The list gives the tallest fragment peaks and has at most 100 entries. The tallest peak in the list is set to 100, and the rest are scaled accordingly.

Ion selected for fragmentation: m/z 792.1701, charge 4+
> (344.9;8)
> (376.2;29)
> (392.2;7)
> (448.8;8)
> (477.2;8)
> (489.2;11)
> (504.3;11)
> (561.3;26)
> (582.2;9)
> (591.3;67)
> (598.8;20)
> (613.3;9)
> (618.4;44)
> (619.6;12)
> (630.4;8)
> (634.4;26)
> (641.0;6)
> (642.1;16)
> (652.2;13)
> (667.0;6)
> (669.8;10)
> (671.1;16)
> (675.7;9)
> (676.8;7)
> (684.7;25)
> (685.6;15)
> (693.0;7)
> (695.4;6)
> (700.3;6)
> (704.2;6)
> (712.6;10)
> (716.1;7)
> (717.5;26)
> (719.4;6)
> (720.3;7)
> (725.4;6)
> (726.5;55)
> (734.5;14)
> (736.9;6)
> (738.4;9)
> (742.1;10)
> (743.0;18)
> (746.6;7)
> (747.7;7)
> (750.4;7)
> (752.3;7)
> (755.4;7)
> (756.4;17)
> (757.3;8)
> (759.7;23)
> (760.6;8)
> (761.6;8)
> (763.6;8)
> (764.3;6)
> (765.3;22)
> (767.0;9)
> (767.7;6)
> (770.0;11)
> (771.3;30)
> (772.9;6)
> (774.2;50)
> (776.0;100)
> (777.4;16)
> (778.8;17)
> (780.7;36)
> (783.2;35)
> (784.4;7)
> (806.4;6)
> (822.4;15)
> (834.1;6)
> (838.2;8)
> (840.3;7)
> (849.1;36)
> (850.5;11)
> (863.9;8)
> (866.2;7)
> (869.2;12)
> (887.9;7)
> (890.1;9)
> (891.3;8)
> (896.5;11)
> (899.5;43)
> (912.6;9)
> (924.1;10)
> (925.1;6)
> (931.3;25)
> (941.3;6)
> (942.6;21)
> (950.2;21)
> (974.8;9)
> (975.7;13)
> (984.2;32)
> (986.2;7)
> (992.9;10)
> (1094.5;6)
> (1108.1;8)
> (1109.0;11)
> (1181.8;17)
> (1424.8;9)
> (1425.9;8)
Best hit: [TMT6plex]-QIAAK[Acetyl]IGGDAATTVNNSTPDFGFGGQK[TMT6plex]
Confidence: firm
PTMs: a TMT 6/10/11-plex tag on the N-terminus, acetylation on K5 and a TMT 6/10/11-plex tag on K27 | Formula: C133[13C]8H223N35[15N]2O45 | Mass error: +0.2 ppm | Cleavages seen: 14 of 26 | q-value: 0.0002 | Species: Homo sapiens | Observed mass: 3164.651 Da | Residues whose order the peaks leave open: Q1-A4, G7-A10, V14-S17, P19-F21
What each peak is:
m/z 376.2: y1
m/z 504.3: y2
m/z 561.3: y3
m/z 618.4: y4
m/z 765.3: y5
m/z 822.4: y6
m/z 1181.8: y9
m/z 591.3: y9++
m/z 849.1: y14++
m/z 950.2: y16++
m/z 613.3: b4
m/z 783.2: b5
m/z 392.2: b5++
m/z 896.5: b6
m/z 448.8: b6++
m/z 598.8: b10++
m/z 634.4: b11++
m/z 942.6: b17++
m/z 992.9: b18++
m/z 726.5: b13-H2O++
m/z 776.0: b14-H2O++
m/z 984.2: b18-H2O++
m/z 619.6: y4 isotope
m/z 784.4: b5 isotope

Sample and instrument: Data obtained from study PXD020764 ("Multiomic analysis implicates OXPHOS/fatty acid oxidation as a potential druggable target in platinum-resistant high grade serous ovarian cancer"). organism=Homo sapiens. The sample: material: cells; health: high grade serous ovarian cancer; extract: acetyl-lysine peptide enrichment (acetylome); multiplexed conditions: cell line pairs (platinum-sensitive and resistant), carboplatin 8 h, 24 h or vehicle, plus bridge channel. The proteins underwent trypsin digestion. Instrument and fragmentation method: Orbitrap Fusion, CID. Low-resolution MS/MS; allow 0.5 m/z on fragment masses.